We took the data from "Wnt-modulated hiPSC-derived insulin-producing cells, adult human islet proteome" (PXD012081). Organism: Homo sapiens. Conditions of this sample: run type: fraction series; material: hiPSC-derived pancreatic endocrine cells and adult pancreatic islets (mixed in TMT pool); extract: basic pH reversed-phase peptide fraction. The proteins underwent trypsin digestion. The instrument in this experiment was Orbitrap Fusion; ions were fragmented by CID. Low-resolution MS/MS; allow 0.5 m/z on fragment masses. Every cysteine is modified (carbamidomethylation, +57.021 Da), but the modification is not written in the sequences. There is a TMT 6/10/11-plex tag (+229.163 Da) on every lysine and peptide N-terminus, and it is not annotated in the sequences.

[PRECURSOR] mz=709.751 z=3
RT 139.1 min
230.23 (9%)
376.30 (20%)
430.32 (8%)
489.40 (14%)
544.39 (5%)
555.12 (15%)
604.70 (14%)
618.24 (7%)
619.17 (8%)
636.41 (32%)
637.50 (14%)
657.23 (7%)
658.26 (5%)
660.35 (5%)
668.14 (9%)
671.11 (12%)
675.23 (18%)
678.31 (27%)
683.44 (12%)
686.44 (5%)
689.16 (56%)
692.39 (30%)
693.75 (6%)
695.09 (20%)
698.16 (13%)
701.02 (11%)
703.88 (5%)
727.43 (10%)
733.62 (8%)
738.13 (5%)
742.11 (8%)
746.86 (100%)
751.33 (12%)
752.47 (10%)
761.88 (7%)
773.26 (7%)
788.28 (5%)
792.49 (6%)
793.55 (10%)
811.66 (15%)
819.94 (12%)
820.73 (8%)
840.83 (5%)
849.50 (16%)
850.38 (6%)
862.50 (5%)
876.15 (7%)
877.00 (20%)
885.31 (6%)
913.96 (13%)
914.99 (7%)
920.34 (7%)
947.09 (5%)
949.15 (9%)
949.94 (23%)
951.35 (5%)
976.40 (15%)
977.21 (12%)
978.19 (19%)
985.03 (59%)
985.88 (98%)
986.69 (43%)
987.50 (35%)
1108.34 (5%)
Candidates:
1) AENTQFVKDFLK, 0.99
Modified residues: only the fixed ones
Calculated monoisotopic mass: 2126.2344 Da
Explained intensity: 38%
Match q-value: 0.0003
From protein: Heme oxygenase 2 (HMOX2, P30519)
Organism: Homo sapiens
Neutral mass: 2126.231 Da
Order not fixed by the main ion series: none
Fragment annotation: {"376.30": "y1+", "489.40": "y2+", "636.41": "y3+", "751.33": "y4+", "555.12": "y5++", "604.70": "y6++", "678.31": "y7++", "742.11": "y8++", "792.49": "y9++", "849.50": "y10++", "913.96": "y11++", "430.32": "b2+", "544.39": "b3+", "773.26": "b5+", "920.34": "b6+", "689.16": "b8++", "746.86": "b9++", "819.94": "b10++", "703.88": "precursor-H2O+++", "637.50": "y3+ iso1"}